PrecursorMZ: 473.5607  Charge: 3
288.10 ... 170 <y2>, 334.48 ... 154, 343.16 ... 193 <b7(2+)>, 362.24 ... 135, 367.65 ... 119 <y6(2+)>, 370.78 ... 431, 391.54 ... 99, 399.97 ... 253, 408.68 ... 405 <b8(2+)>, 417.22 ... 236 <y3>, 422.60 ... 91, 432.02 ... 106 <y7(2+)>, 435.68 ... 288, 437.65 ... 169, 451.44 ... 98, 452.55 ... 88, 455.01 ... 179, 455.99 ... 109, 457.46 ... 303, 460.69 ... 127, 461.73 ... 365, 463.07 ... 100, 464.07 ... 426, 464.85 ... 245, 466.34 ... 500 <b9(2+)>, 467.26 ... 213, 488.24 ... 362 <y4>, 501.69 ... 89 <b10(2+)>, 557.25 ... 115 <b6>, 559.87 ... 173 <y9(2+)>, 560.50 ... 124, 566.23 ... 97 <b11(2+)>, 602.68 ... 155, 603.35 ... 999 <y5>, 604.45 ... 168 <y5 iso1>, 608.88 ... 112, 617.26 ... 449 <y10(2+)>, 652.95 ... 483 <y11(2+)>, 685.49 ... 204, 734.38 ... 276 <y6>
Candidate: GGADKQQMDAELR
Assignment confidence: 0.99
Alternatives: none
Modified residues: none
Formula: C56H95N19O22S
Precursor error: -1.2 ppm
Explained intensity: 53%
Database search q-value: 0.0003
Measured neutral mass: 1417.660 Da
Stretches of unproven order: K5-Q6, L12-R13

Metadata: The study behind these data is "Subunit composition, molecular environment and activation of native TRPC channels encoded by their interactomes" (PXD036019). Organisms in this study: Mus musculus and Rattus norvegicus. Sample conditions: material: brain plasma membrane-enriched fraction; extract: solubilised in ComplexioLyte CL-91. Digestion: trypsin. Fragment tolerance: 0.5 m/z.